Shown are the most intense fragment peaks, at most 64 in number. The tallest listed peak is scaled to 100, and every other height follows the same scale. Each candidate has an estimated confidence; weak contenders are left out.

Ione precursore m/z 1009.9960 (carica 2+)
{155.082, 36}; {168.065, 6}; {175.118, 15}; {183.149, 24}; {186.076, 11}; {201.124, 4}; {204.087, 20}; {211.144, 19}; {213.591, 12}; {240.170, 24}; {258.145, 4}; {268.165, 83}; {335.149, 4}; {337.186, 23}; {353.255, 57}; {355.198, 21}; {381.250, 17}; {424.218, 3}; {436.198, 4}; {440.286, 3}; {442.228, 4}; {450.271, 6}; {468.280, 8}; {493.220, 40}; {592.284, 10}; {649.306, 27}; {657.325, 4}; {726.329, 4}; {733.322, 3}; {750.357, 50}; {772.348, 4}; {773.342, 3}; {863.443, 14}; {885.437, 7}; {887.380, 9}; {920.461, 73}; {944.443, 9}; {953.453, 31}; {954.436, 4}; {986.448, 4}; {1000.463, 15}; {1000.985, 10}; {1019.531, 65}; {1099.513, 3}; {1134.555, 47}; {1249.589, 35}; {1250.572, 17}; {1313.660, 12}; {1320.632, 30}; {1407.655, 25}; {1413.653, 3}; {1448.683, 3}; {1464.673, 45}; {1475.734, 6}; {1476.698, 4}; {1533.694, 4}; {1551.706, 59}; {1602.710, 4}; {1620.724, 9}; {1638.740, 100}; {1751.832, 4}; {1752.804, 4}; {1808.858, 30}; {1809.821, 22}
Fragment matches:
175.118	y1
335.149	y2
436.198	y3
493.220	y4
592.284	y5
649.306	y6
750.357	y7
863.443	y8
920.461	y9
1019.531	y10
1134.555	y11
1249.589	y12
1320.632	y13
1407.655	y14
1464.673	y15
1551.706	y16
1638.740	y17
1751.832	y18
1808.858	y19
953.453	y20²⁺
211.144	b2
268.165	b3
381.250	b4
468.280	b5
885.437	b10
1000.463	b11
1099.513	b12
733.322	y7-NH3
1533.694	y16-H2O
1620.724	y17-H2O
944.443	y20-H2O²⁺
450.271	b5-H2O
183.149	a2
240.170	a3
353.255	a4
440.286	a5
1000.985	prec-H2O²⁺
155.082	internal-PG
201.124	internal-IS
258.145	internal-GIS
355.198	internal-PGIS
442.228	internal-PGISS
ID: LPGISSGSADDVGITGVGTC(+57.02)R (confidence 99%)
Modifications: carbamidomethylation on C20 | Elemental formula: C82H139N25O32S | Theoretical neutral mass: 2017.9739 Da | Precursor mass error: +1.8 ppm | Matched intensity: 85% | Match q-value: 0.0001 | Organism: Dreissena polymorpha | Measured neutral mass: 2017.977 Da

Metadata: This one is from Dreissena polymorpha. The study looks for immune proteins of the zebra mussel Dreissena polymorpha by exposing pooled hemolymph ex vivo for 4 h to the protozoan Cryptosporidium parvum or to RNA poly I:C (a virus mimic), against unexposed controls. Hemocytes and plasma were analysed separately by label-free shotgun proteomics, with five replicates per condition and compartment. Enzyme used for proteolysis: trypsin. MS instrument: Q Exactive HF.